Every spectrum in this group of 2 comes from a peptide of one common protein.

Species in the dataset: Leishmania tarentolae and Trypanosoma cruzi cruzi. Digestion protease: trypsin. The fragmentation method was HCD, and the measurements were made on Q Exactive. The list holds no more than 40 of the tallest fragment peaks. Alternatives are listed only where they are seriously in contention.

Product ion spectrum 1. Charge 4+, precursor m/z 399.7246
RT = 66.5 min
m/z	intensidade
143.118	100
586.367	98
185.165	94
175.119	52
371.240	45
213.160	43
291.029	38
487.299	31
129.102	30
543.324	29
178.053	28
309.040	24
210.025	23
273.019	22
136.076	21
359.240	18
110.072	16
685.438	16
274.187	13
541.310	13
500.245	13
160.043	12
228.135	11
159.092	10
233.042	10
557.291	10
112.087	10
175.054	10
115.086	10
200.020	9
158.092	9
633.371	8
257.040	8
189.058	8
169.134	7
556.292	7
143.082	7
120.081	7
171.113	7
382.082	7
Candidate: GLVRDEHRYVPVR
Conf.: 99%
Alternatives: n/a
Annotation:
- H immonium, 110.072
- R-NH3 immonium, 112.087
- Y immonium, 136.076
- a2, 143.118
- y1-NH3, 158.092
- b2, 171.113
- y1, 175.119
- y2, 274.187
- y3, 371.240
- int. VRDE, 500.245
- b5, 541.310
- y5, 633.371
Probable co-eluting peptide: LVVQLAR, charge 2, m/z 399.76; its peaks: b2 213.160, y3 359.240, y4 487.299, y5 586.367, y6 685.438

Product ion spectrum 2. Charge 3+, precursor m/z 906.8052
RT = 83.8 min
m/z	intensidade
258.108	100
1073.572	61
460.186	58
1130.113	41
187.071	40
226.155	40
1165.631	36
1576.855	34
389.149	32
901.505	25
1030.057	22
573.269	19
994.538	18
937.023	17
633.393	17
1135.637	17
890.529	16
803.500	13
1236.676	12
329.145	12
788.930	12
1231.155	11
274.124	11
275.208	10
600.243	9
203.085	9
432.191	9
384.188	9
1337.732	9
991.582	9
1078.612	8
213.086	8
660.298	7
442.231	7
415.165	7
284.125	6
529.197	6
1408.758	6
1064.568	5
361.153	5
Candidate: DAAMALSADAPKPAATTGSTSGIGTSIKK
Conf.: 99%
Alternatives: n/a
Annotation:
- b2, 187.071
- int. AM, 203.085
- int. PK, 226.155
- b3, 258.108
- int. AAM, 274.124
- y2, 275.208
- int. DAP, 284.125
- a4, 361.153
- b4, 389.149
- a5, 432.191
- int. PAATT, 442.231
- b5, 460.186
- b6, 573.269
- y6, 633.393
- b7, 660.298
- y17++, 788.930
- y8, 803.500
- y9, 890.529
- y19++, 901.505
- y20++, 937.023
- y10, 991.582
- y21++, 994.538
- y22++, 1030.057
- y23-H2O++, 1064.568
- y23++, 1073.572
- y11, 1078.612
- y24++, 1130.113
- y12, 1135.637
- y25++, 1165.631
- y26++, 1231.155
- y13, 1236.676
- y14, 1337.732
- y15, 1408.758
- y17, 1576.855

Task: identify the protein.
Uncharacterized protein (LtaPh_1706900, A0A640KEJ8, Leishmania tarentolae).

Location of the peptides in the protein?
DAAMALSADAPKPAATTGSTSGIGTSIKK (18-46), GLVRDEHRYVPVR (289-301).

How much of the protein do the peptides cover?
In residues: 42 of 416, or 10%.